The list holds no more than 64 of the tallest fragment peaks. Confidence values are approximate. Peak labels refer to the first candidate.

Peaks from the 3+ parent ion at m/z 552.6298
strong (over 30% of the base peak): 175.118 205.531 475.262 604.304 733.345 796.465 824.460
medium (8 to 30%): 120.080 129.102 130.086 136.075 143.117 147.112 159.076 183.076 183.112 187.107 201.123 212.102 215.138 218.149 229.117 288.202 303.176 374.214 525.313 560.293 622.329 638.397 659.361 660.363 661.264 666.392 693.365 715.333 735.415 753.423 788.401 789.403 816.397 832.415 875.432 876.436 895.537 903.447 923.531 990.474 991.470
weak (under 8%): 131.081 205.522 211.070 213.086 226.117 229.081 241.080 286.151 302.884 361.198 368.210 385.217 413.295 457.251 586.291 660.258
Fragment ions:
ion	m/z
y1	175.12
y2	303.18
y3	374.21
y4	475.26
y5	604.30
y6	733.35
y7	832.42
y8	903.45
y9	990.47
b3	385.22
b6	666.39
b7	753.42
b8	824.46
b9	923.53
y2-NH3	286.15
y4-H2O	457.25
y5-H2O	586.29
y6-H2O	715.33
b2-NH3(2+)	120.08
b7-H2O	735.42
b7-H2O(2+)	368.21
a6	638.40
a8	796.47
a9	895.54
int. SA-CO	131.08
int. SA	159.08
int. IS-H2O	183.11
int. IS	201.12
int. VE	229.12
ID: VREPAISAVEQ[Deamidated]TAQR
Posterior probability: 0.99
Close rivals: nothing close
Mods: deamidation on Q11
Molecular formula: C69H118N22O25
Monoisotopic mass: 1654.8638 Da
Intensity explained: 55%
Backbone bonds with an ion: 10 of 14
Neutral mass: 1654.868 Da
Order taken from the database: V1-E3, P4-I6

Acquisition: The sample was taken from Mus musculus. Conditions of this sample: treatment: anti-MCCA antibody pull-down. Digestion protease: trypsin. The measurements used Q Exactive as the mass spectrometer and HCD for fragmentation.